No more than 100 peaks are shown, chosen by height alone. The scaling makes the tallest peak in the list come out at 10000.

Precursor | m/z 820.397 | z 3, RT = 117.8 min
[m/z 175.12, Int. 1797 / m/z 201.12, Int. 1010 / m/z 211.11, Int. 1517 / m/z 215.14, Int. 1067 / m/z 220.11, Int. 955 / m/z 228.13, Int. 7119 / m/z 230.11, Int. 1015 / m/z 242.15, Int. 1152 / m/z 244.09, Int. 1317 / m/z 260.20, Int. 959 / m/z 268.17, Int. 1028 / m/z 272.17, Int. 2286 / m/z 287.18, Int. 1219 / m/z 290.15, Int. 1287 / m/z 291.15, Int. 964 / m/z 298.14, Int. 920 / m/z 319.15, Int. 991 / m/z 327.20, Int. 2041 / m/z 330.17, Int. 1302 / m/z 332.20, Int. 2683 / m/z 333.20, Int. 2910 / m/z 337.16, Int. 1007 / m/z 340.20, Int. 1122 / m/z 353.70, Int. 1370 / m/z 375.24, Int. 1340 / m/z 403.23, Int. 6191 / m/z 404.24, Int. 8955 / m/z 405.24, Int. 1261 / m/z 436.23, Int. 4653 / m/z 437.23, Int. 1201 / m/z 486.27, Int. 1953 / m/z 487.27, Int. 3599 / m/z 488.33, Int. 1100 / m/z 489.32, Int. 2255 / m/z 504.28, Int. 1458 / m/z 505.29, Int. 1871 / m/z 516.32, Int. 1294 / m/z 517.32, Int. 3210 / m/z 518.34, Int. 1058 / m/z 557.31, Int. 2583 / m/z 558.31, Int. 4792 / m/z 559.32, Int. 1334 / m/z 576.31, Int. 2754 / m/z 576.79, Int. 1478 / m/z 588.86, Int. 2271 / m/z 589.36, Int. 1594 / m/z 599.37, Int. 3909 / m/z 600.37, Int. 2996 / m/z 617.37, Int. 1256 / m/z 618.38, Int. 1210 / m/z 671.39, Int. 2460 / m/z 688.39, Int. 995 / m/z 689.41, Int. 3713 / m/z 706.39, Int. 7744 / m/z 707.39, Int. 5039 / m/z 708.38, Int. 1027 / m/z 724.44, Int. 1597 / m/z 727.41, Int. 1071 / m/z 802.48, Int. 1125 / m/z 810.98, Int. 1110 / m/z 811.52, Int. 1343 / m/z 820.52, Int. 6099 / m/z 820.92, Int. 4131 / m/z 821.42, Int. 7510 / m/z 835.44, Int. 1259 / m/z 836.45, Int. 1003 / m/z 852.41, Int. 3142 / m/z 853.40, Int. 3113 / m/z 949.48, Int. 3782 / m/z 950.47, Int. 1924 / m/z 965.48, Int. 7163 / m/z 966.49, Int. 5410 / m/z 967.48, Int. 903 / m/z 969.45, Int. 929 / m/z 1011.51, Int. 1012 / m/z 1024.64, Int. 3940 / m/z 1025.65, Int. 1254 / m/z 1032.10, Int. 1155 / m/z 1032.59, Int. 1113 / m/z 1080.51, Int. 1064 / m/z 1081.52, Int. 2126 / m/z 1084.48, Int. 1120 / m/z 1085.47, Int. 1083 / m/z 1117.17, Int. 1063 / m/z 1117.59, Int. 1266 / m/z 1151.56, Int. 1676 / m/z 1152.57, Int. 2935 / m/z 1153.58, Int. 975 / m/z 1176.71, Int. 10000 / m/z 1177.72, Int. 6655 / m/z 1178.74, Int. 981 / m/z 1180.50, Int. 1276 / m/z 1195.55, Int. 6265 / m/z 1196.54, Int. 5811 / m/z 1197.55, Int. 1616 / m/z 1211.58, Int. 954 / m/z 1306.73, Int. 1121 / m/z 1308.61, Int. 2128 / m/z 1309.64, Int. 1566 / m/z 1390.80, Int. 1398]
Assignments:
175.12 y1
319.15 b3-H2O
337.16 b3
353.70 y6++
436.23 b4
437.23 b4 M+1
504.28 y4-H2O
505.29 y4-NH3
688.39 y6-H2O
706.39 y6
707.39 y6 M+1
835.44 y7
836.45 y7 M+1
852.41 b8
853.40 b8 M+1
949.48 y8
965.48 b9
966.49 b9 M+1
967.48 b9 M+2
969.45 b17++
1080.51 y9
1151.56 b10
1152.57 y20-H2O++
1195.55 y10
1196.54 y10 M+1
1197.55 y10 M+2
1308.61 y11
Rank 1: HAQVPFDGIWIDMNEPSSFIR, secure, 99%
Modified residues: none | Molecular formula: C112H163N29O32S | Intensity explained: 32% | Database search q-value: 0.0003 | Peptide ends: one end was not made by the enzyme

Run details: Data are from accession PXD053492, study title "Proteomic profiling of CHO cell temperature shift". The origin of the sample is Cricetulus griseus. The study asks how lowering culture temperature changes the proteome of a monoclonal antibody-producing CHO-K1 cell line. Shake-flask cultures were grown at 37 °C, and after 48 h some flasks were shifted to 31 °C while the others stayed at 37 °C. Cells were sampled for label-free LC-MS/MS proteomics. Sample conditions: strain: CHO-K1 (monoclonal antibody producing); material: cells; medium: SFM-II; treatment: 37 °C (no shift). Proteins were proteolysed with trypsin. MS/MS on Orbitrap Eclipse, fragmentation by HCD.